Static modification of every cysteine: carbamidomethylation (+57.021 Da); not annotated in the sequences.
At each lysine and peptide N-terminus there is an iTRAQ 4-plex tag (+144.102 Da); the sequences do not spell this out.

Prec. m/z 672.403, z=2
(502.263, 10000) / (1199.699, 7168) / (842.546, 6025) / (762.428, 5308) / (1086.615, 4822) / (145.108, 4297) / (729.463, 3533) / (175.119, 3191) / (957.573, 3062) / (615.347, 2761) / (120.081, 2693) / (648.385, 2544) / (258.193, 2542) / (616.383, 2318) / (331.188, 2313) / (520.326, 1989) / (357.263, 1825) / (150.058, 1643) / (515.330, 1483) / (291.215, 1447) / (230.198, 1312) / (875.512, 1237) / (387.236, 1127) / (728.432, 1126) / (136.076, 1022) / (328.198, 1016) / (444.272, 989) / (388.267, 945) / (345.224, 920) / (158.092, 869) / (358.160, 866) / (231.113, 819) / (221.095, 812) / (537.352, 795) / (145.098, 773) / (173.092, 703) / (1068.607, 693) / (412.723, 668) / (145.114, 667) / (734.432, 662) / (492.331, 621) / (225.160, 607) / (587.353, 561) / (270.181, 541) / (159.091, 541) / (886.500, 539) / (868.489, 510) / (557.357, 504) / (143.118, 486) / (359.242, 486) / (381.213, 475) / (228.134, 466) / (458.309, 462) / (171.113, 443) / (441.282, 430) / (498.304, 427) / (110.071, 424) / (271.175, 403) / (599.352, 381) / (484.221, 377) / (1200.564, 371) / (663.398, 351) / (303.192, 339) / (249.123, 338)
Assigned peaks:
175.119: y1+ +R
345.224: y3+ +GL
458.309: y4+ +L
515.330: y5+ +G
616.383: y6+ +T
729.463: y7+ +L
842.546: y8+ +I
957.573: y9+ +D
1086.615: y10+ +E
258.193: b1+ +L
387.236: b2+ +E
502.263: b3+ +D
615.347: b4+ +I
728.432: b5+ +L
886.500: b7+ +TG
158.092: y1-NH3+
271.175: y2-NH3+
328.198: y3-NH3+
441.282: y4-NH3+
498.304: y5-NH3+
599.352: y6-NH3+
1068.607: y10-H2O+
868.489: b7-H2O+
230.198: a1+
359.242: a2+
587.353: a4+
663.398: precursor-H2O++
143.118: internal GL-CO
171.113: internal GL
228.134: internal GLG
358.160: internal EDI
145.108: whole tag
Hits:
1. LEDILTGLGLR [0.99]
Intensity explained: 58%
Bonds covered: 9 of 10
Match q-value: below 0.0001
Protein: Haloacid dehalogenase-like hydrolase domain-containing protein 3 (Hdhd3, Q9CYW4)
Protein's organism: Mus musculus
Precursor neutral mass: 1342.791 Da
Order taken from the database: G9-L10

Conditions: The sample was obtained from Mus musculus. The sample: material: sperm; itraq mix: Cmtm4 knockout and wild type. Digest: trypsin. The instrument was Q Exactive.